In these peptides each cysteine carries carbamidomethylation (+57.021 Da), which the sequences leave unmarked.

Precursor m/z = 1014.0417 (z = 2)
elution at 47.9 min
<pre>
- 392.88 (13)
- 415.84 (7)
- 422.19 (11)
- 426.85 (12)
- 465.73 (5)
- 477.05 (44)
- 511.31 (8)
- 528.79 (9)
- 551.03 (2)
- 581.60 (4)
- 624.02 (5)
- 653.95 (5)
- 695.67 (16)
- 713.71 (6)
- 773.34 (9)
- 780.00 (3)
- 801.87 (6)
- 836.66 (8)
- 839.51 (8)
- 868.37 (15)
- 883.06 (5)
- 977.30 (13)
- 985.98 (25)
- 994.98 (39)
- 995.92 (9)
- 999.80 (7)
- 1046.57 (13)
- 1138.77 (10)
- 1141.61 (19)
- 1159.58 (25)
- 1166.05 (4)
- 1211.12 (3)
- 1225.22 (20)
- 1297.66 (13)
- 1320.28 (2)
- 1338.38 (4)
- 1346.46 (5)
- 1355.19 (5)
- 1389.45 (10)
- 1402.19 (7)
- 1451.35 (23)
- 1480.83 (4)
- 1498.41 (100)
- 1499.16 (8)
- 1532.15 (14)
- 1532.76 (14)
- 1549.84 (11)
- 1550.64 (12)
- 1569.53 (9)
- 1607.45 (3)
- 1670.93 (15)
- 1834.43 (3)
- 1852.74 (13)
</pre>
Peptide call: DAGLTAPEIDEIILVGGSTR
Confidence: 0.99
PTMs: none | Elemental formula: C87H147N23O32 | Bond coverage: 10 of 19 | Protein's organism: Trichococcus patagoniensis
Marked peaks:
477.05: y5
511.31: b6-H2O
868.37: b9
1159.58: y11
1225.22: b12
1320.28: b13-H2O
1338.38: b13
1451.35: b14
1498.41: y14
1532.76: b15-H2O
1550.64: b15
1569.53: y15
1607.45: b16
1670.93: y16
1852.74: b19

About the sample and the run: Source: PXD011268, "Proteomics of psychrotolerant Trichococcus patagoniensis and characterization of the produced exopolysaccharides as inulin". This sample is of Trichococcus patagoniensis origin. Sample details: strain: DSM 18806T; material: cells; treatment: growth at 30 °C; extract: French press lysate, in-gel tryptic digest; fraction: gel slice a. The proteins had been digested by trypsin. Fragmentation was carried out by CID, with LTQ Orbitrap as the instrument. Fragment masses are of low resolution, good to about 0.5 m/z.